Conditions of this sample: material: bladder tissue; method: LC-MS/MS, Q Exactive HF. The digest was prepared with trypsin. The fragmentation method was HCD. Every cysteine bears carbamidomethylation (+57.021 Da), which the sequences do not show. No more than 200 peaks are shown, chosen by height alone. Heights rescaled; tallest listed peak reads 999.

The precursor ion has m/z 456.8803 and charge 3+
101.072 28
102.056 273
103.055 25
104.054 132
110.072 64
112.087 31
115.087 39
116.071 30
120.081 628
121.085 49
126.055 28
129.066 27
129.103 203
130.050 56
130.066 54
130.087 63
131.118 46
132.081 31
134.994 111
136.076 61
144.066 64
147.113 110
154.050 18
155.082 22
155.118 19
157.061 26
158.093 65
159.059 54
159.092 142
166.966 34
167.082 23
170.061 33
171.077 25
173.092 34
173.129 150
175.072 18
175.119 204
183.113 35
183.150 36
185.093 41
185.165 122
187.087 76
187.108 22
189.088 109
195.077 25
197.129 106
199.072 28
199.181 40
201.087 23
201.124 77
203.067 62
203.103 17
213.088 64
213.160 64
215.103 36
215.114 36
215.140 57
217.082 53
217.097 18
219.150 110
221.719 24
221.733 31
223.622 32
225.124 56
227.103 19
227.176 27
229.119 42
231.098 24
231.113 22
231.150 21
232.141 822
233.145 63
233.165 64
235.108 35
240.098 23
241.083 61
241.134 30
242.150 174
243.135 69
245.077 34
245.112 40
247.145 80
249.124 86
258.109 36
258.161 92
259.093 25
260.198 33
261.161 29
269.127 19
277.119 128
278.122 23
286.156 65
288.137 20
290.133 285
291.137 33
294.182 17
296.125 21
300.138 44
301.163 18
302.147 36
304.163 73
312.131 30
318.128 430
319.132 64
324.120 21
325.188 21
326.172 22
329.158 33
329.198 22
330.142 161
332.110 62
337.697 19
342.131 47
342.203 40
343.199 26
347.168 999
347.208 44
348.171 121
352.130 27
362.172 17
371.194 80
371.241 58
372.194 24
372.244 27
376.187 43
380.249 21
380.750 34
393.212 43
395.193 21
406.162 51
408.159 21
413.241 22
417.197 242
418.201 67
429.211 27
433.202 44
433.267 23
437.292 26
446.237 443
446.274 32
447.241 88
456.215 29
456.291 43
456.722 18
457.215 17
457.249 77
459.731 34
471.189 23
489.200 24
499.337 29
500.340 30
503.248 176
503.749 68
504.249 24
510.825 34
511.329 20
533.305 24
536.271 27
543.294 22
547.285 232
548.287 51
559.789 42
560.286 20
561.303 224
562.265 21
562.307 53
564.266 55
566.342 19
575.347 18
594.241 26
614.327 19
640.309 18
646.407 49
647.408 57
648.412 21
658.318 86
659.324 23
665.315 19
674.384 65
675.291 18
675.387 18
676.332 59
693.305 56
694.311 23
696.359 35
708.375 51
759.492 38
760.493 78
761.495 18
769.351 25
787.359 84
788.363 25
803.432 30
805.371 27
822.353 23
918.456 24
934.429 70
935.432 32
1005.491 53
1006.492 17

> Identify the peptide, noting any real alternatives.
1) MWVFEETVN(deam)GR, probability 99%

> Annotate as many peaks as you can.
175.119 y1, 232.141 y2, 347.168 y3, 446.237 y4, 223.622 y4 2+, 547.285 y5, 676.332 y6, 805.371 y7, 318.128 b2, 417.197 b3, 564.266 b4, 693.305 b5, 822.353 b6, 158.093 y1-NH3, 215.114 y2-NH3, 329.158 y3-H2O, 330.142 y3-NH3, 429.211 y4-NH3, 658.318 y6-H2O, 787.359 y7-H2O, 934.429 y8-H2O, 290.133 a2, 536.271 a4, 665.315 a5, 173.129 internal-TV-CO, 183.113 internal-TV-H2O, 187.108 internal-VN(deam)-CO, 201.124 internal-TV, 203.103 internal-ET-CO, 213.088 internal-ET-H2O, 215.103 internal-VN(deam), 219.150 internal-VF-CO, 231.098 internal-ET, 241.083 internal-EE-H2O, 247.145 internal-VF, 249.124 internal-FE-CO, 258.161 internal-WV-CO, 259.093 internal-EE, 277.119 internal-FE, 286.156 internal-WV, 376.187 internal-VFE, 406.162 internal-FEE, 562.265 internal-WVFE, 102.056 imm E, 104.054 imm M, 112.087 imm R-NH3, 120.081 imm F, 159.092 imm W, 121.085 imm F isotope, 233.145 y2 isotope, 278.122 internal-FE isotope, 291.137 a2 isotope, 319.132 b2 isotope, 348.171 y3 isotope, 418.201 b3 isotope, 447.241 y4 isotope, 548.287 y5 isotope, 659.324 y6-H2O isotope, 694.311 b5 isotope, 788.363 y7-H2O isotope, 935.432 y8-H2O isotope
Likely interfering peptide: DTEFILFKPVR/3 at m/z 455.59, with 217.082 b2, 371.241 y3, 499.337 y4, 646.407 y5, 759.492 y6